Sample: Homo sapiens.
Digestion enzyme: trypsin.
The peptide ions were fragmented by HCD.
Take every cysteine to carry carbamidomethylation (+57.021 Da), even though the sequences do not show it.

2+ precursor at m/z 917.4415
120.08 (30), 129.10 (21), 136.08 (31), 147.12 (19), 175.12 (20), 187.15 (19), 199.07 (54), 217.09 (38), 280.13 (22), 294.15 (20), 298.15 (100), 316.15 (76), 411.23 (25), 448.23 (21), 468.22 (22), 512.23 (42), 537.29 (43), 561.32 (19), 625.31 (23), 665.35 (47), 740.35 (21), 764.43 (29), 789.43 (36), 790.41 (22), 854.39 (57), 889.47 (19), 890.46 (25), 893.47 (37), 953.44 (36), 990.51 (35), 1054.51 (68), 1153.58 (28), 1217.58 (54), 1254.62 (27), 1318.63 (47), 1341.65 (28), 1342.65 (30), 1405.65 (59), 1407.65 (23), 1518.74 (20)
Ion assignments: 147.12 (y1 +K); 294.15 (y2 +M(ox)); 512.23 (y4 +SM); 625.31 (y5 +L); 740.35 (y6 +D); 854.39 (y7 +N); 1054.51 (y9 +TV); 1405.65 (y12 +STY); 1518.74 (y13 +L); 217.09 (b2 +ES); 316.15 (b3 +V); 129.10 (y1-H2O); 448.23 (y4-CH4SO); 561.32 (y5-CH4SO); 990.51 (y9-CH4SO); 1254.62 (y11-CH4SO); 1341.65 (y12-CH4SO); 199.07 (b2-H2O); 298.15 (b3-H2O); 411.23 (b4-H2O); 136.08 (Y immonium); 1342.65 (y12-CH4SO 13C)
Putative IDs:
1. ESVLSTYTVNDLSMM(ox)K [0.90]
2. ESVLSTYTVNDLSM(ox)MK [0.05]
The site of the modification is ambiguous.
Mods: oxidation on M15 | Elemental formula: C77H128N18O29S2 | Monoisotopic mass: 1832.8536 Da | Mass error: +8.1 ppm | Cleavages seen: 10 of 15 | Protein match: Carnosine N-methyltransferase (CARNMT1, Q8N4J0) | Protein positions: 380-395 | Protein's organism: Homo sapiens | Observed mass: 1832.868 Da | Order not shown by the fragments: E1-S2, S5-Y7, T8-V9, S13-M14